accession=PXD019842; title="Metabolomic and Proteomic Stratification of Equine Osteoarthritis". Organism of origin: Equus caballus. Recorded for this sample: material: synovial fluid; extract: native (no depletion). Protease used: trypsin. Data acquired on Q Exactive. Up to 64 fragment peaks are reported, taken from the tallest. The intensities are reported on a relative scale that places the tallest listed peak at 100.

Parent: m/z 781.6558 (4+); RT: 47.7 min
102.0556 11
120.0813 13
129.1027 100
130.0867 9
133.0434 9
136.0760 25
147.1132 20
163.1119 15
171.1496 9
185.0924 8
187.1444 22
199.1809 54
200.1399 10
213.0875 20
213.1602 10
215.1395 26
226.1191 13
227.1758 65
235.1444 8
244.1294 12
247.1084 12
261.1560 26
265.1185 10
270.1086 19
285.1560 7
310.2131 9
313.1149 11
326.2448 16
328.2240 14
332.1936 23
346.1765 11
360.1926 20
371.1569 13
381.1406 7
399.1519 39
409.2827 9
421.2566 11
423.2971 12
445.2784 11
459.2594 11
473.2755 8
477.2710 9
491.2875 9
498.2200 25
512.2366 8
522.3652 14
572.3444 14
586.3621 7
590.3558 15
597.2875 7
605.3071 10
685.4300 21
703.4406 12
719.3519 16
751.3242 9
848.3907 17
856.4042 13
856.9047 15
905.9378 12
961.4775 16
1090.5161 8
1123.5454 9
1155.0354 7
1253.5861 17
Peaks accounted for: 102.0556: imm(E), 129.1027: y1-H2O, 130.0867: y1-NH3, 133.0434: imm(C(cam)), 136.0760: imm(Y), 147.1132: y1, 185.0924: internal PD-CO, 187.1444: internal TI-CO, 199.1809: a2, 200.1399: internal AK, 213.0875: internal PD, 213.1602: internal LV, 215.1395: internal TI, 227.1758: b2, 244.1294: y2-NH3, 247.1084: internal YT-H2O, 261.1560: y2, 265.1185: internal YT, 270.1086: internal PDG, 310.2131: internal TIL-H2O, 326.2448: b3, 328.2240: internal TIL, 332.1936: y3, 399.1519: internal PDGE, 445.2784: y4, 477.2710: internal LVYT, 491.2875: internal YTIL, 498.2200: internal PDGEV, 572.3444: b5-H2O, 590.3558: b5, 597.2875: internal PDGEVV, 605.3071: y5, 685.4300: b6-H2O, 703.4406: b6, 719.3519: y6, 848.3907: y7, 856.4042: y15^2, 856.9047: y15^2 isotope, 905.9378: y16^2, 961.4775: y8, 1090.5161: y9, 1253.5861: y10
Putative peptide: LLVYTILPDGEVVGDSAKYEIENC[+57.0215]LANK
Assignment confidence: firm, 99%
Modified residues: carbamidomethylation on C24
Mass error: +3.0 ppm
Protein match: Alpha-2-macroglobulin (A2M, F6RI47)
Residues: 540-567
Species: Equus caballus